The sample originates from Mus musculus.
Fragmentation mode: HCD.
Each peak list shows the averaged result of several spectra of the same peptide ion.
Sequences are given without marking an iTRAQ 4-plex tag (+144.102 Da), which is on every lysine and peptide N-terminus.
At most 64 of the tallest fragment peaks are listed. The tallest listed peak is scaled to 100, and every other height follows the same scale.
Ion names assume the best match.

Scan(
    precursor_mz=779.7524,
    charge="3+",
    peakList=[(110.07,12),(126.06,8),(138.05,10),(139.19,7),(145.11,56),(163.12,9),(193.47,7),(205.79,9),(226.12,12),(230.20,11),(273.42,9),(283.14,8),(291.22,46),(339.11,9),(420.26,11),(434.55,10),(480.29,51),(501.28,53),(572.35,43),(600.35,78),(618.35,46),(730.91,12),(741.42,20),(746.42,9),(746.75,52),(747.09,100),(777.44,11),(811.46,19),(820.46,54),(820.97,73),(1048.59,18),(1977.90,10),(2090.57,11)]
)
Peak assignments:
291.22	y1 +K
420.26	y2 +E
618.35	y4 +PT
501.28	b3 +LEN
600.35	b4 +V
480.29	y6-H3PO4^2
820.46	y12-H3PO4^2
811.46	b12-H3PO4^2
230.20	a1
572.35	a4
747.09	prec-H3PO4^3
226.12	internal-PQ
145.11	tag ion
820.97	y12-H3PO4^2 iso1
Proposed sequence: LENVPQLNLDKS(+79.97)PTEK
Assignment confidence: very likely
Formula: C91[13C]9H170N24[15N]3O34P
Monoisotopic mass: 2336.2354 Da
Matched intensity: 73%
Backbone bonds with an ion: 5 of 15
Stretches of unproven order: L1-N3, P5-S12, P13-T14